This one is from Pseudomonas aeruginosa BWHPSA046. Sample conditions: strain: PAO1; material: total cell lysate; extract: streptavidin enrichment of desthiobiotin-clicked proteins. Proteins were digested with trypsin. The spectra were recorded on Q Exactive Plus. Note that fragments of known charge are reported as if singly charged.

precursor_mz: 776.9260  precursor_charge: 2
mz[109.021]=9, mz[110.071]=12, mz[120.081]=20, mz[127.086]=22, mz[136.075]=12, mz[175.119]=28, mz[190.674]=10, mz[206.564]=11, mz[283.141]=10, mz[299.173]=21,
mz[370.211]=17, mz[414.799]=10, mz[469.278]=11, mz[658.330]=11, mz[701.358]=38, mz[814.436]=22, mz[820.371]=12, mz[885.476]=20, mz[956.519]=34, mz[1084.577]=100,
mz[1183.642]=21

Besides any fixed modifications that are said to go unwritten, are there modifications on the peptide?
No reportable modification.

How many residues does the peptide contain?
It has 15 residues.

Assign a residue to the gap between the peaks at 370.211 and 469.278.
It works out to 99.067, which fits valine (V) (residue mass 99.068).

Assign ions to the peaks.
m/z 175.119: y1
m/z 299.173: b3
m/z 370.211: b4
m/z 469.278: b5
m/z 701.358: y6
m/z 814.436: y7
m/z 885.476: y8
m/z 956.519: y9
m/z 1084.577: y10
m/z 1183.642: y11

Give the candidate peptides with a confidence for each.
LGQAVQAALAQTPER
Confidence in the match: 0.99